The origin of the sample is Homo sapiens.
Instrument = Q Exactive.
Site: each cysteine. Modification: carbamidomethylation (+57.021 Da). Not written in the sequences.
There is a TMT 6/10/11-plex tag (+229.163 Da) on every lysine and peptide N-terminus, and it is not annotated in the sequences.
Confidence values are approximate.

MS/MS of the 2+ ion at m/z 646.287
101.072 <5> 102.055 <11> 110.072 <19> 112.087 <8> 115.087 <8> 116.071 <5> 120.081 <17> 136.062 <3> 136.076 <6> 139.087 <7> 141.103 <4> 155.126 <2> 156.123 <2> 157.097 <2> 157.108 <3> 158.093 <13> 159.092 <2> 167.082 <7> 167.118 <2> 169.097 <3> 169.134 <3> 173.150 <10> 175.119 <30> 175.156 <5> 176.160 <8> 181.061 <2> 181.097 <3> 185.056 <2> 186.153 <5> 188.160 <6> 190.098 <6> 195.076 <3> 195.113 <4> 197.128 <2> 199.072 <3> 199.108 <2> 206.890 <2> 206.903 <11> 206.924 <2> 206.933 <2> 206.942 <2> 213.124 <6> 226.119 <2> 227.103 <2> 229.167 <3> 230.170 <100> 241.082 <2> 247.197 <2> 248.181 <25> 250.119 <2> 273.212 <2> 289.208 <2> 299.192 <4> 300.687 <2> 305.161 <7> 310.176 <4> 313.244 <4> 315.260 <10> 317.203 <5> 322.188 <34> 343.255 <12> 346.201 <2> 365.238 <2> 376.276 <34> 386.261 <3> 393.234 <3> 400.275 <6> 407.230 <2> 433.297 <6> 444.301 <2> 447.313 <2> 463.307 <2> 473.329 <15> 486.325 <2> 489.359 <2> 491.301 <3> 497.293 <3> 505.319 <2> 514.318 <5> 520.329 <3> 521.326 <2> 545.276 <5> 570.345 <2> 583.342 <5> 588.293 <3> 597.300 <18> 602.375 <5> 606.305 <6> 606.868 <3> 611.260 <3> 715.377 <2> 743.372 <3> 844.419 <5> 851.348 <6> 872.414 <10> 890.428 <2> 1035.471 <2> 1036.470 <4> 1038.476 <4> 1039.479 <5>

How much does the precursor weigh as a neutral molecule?
1290.559 Da, where the mass equals 2 times (m/z − 1.00728).

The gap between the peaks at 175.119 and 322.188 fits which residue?
The gap is 147.069, which matches phenylalanine (F), residue mass 147.068.

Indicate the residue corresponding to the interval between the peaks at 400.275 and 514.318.
The spacing of 114.043 matches asparagine (N), whose residue mass is 114.043.

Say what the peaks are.
- 175.119: y1
- 322.188: y2
- 611.260: y4
- 343.255: b1
- 400.275: b2
- 514.318: b3
- 157.108: y1-H2O
- 158.093: y1-NH3
- 305.161: y2-NH3
- 851.348: y7-H3PO4
- 497.293: b3-NH3
- 583.342: b4-H3PO4
- 743.372: b5-H3PO4
- 872.414: b6-H3PO4
- 315.260: a1
- 486.325: a3
- 597.300: p-H3PO4++
- 102.055: imm E
- 112.087: imm R-NH3
- 120.081: imm F
- 230.170: intact tag

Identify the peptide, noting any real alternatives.
LGNS[+79.9663]CEFR
ID confidence: 0.99

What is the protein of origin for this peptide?
Double-stranded RNA-specific adenosine deaminase (ADAR, P55265), residues 626 to 633.